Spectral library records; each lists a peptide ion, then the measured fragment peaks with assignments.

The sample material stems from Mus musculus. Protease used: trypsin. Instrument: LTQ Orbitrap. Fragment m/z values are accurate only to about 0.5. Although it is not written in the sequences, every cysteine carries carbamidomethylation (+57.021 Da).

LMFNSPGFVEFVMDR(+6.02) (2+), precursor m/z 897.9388
427.14 90 y3
442.15 45
526.32 52 y4
557.13 50
570.29 30
575.08 56
576.25 35
593.23 59 b5
601.90 64 y10(2+)
612.44 86
613.40 35
636.21 67
645.25 39 y11(2+)
672.49 52
673.39 122 y5
693.35 39
702.42 32 y12(2+)
726.70 33
741.27 81
742.40 40
766.96 250 y13-H2O(2+)
775.03 37
775.85 164 y13(2+)
784.20 51
802.33 160 y6
807.05 36
840.43 37
861.46 31
870.43 34
871.36 34
876.22 109 b8-H2O
877.29 104
879.72 193
880.45 84
885.48 50
887.82 83
888.70 184 p-H2O(2+)
889.57 47
976.35 66 b9-NH3
993.53 49 b9
1048.60 39 y8
1074.61 30
1105.53 116 y9
1125.33 36
1131.48 61
1132.45 68
1133.47 34
1198.80 31
1200.51 38
1202.52 999 y10
1271.77 30
1289.62 155 y11
1316.65 36
1334.55 30
1350.53 46 b12-H2O
1351.52 50 b12-NH3
1352.42 35 b12-NH3 M+1
1368.57 94 b12
1385.61 32 y12-H2O
1403.60 128 y12
1404.62 31 y12 M+1
1469.67 44
1499.35 33
1614.41 68
Confidence in the match: confident, 99%

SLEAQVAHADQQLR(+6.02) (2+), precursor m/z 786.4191
243.58 72
294.25 68 y2
322.26 186
323.23 112
340.55 110
470.24 145
507.58 91
520.19 102
524.28 68
532.57 92
533.39 104
550.36 569 y4
551.48 158 y4 M+1
578.39 93
593.11 117
610.17 91
621.11 70
621.86 192 y11(2+)
633.41 106
639.38 165
654.17 69
665.35 121 y5
670.68 72
671.49 377
677.61 102
684.59 112
685.39 81
686.91 85
693.15 155
694.64 85
728.31 78
731.71 183
736.25 403 y6
737.21 175 y6 M+1
738.93 68
741.03 137
742.38 232
750.07 108
753.87 167
761.83 97
762.45 156
763.63 74
766.64 85
767.36 177
768.25 999
769.40 178
773.99 115
777.05 269
778.12 142
808.54 85
836.38 68 b8
870.08 102
872.84 251
873.47 630 y7
874.47 178 y7 M+1
943.47 98
944.47 676 y8
945.52 172 y8 M+1
1022.39 228 b10
1023.45 119 b10 M+1
1043.53 282 y9
1044.58 272
1064.19 92
1391.50 117
Confidence in the match: confident, 99%

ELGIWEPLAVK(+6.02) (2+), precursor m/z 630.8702
225.25 33
243.02 32 b2
252.30 30
282.63 15
300.23 31
310.04 16
314.11 16
316.15 16
323.22 20 y3
367.03 261
385.11 53 a4
395.06 208 b4-H2O
413.10 96 b4
424.81 24 y7(2+)
448.51 15
464.10 38
464.81 46
481.19 19
499.41 16
509.65 16
517.13 21
530.16 131
532.12 21
533.30 160 y5
544.38 98
571.19 18
581.17 370 b5-H2O
582.11 15 b5-H2O M+1
584.65 15
595.23 43
597.19 21
599.12 44 b5
599.77 33
600.39 21
608.78 54
609.90 22
612.71 100
613.68 17
618.18 29
621.07 56
621.89 114 p-H2O(2+)
643.34 15
644.29 46 y6-H2O
661.48 78
662.31 341 y6
665.25 21
709.48 22
710.23 48 b6-H2O
837.26 36
847.79 346
848.40 999 y7
919.83 20
927.38 61
928.36 178
929.37 71
941.30 16
961.65 16
990.33 17
991.29 35
1009.26 43
1018.54 162 y9
1059.31 21
1090.11 90
1108.23 61
Confidence in the match: confident, 99%